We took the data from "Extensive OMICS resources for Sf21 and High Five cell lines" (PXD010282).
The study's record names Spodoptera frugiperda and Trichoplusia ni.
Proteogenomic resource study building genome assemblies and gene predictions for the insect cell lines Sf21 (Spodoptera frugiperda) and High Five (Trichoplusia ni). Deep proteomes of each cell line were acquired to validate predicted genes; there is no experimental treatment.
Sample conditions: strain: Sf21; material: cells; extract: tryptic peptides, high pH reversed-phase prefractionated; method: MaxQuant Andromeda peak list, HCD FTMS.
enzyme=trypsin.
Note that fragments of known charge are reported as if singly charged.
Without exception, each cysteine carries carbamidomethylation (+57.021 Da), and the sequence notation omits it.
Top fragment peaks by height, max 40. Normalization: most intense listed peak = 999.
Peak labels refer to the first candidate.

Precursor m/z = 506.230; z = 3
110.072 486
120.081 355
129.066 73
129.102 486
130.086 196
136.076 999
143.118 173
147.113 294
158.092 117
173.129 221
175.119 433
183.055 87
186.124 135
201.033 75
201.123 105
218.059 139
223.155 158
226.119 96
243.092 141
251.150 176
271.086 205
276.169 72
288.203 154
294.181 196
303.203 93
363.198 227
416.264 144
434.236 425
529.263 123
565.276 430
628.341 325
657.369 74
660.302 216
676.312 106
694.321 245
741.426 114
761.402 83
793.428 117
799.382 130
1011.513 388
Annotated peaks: {"175.119": "y1", "276.169": "y2", "363.198": "y3", "434.236": "y4", "565.276": "y5", "694.321": "y6", "529.263": "b5", "660.302": "b6", "158.092": "y1-NH3", "676.312": "y6-H2O", "136.076": "Y immonium"}
Top hit: KVEGDMYEMASTR, probability 0.99
Modifications: none | Formula: C62H101N17O23S2 | Theoretical neutral mass: 1515.6698 Da | Share of listed intensity explained: 39% | Bonds covered: 8 of 12 | Measured neutral mass: 1515.668 Da | Stretches of unproven order: K1-D5